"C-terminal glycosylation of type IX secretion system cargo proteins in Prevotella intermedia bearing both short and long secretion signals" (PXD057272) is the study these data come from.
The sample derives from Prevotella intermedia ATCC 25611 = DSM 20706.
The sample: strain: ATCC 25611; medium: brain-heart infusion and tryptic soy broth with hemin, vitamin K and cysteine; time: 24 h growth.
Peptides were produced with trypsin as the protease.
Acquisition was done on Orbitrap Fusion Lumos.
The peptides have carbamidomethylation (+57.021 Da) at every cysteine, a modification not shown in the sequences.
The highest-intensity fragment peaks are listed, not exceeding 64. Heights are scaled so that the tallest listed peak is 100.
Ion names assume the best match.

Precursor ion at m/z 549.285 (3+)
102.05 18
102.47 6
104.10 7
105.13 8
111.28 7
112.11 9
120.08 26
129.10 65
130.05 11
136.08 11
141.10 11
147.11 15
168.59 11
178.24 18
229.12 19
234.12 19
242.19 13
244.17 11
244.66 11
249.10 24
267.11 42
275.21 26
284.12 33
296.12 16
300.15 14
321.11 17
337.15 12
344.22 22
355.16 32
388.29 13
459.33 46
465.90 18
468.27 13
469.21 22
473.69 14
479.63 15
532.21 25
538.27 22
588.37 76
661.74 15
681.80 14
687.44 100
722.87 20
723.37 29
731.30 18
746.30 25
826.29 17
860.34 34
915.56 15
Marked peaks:
  147.11 y1 +K
  275.21 y2 +K
  388.29 y3 +L
  459.33 y4 +A
  588.37 y5 +E
  687.44 y6 +V
  344.22 y6 2+
  915.56 y8 +EV
  355.16 b3 +NPE[+14.0157]
  469.21 b4 +N
  731.30 b6 +FD
  860.34 b7 +E
  129.10 y1-H2O
  337.15 b3-H2O
  229.12 EV internal
  242.19 LK internal
  300.15 VEA internal
  746.30 PE[+14.0157]NFDE internal
  102.05 immonium E
  120.08 immonium F
Best candidate: NPE[+14.0157]NFDEVVEALKK
Confidence: leaning, 80%
Neutral mass: 1644.833 Da